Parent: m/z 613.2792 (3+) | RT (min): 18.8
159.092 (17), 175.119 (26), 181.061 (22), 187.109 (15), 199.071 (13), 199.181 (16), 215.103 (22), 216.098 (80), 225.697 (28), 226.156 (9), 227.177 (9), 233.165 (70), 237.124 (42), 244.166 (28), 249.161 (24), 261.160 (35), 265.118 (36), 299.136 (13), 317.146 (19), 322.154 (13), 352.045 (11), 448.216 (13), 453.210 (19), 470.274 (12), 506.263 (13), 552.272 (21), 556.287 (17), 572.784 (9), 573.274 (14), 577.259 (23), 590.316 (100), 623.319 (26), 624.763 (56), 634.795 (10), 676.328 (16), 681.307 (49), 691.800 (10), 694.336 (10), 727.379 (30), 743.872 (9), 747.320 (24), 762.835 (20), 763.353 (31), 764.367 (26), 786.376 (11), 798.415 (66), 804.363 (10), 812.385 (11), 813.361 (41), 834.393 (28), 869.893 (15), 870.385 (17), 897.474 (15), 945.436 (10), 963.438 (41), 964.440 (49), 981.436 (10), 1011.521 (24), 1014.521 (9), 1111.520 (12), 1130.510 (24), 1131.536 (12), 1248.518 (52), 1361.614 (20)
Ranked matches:
- VDLQDHGESAYAVYDR (90%)
Modified residues: none
Precursor mass error: -6.6 ppm
Bonds covered: 10 of 15
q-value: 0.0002
Neutral mass: 1836.816 Da
Residues the ladder does not order: L3-Q4, D5-H6, G7-S9, Y14-D15
Matched peaks: [(175.119, "y1"), (187.109, "a2"), (215.103, "b2"), (453.210, "y3"), (552.272, "y4"), (623.319, "y5"), (691.800, "y12^2+"), (747.320, "y13-17^2+"), (786.376, "y6"), (812.385, "y14^2+"), (869.893, "y15^2+"), (981.436, "b9"), (1130.510, "y10")]
Another precursor seems to contribute: LFEASVETGDR, charge 2, m/z 612.30; its peaks: b2 261.160, y4 448.216, y5 577.259, y6 676.328, y8 834.393, y9 963.438

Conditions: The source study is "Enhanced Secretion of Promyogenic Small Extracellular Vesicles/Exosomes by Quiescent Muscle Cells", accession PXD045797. Sample species: Mus musculus. The study asks how small extracellular vesicles (exosomes) secreted by C2C12 muscle cells differ between cell states: proliferating myoblasts, quiescent (G0) myoblasts and differentiated myotubes. Exosomes were purified by ultracentrifugation and profiled by LC-MS/MS proteomics. Sample conditions: strain: C2C12A2 myoblast subclone; material: small extracellular vesicles (exosomes) from culture supernatant; extract: ultracentrifugation exosome pellet, SDS-PAGE in-gel trypsin digest. Protein cleavage by trypsin. Acquired on Orbitrap Exploris 240 with HCD.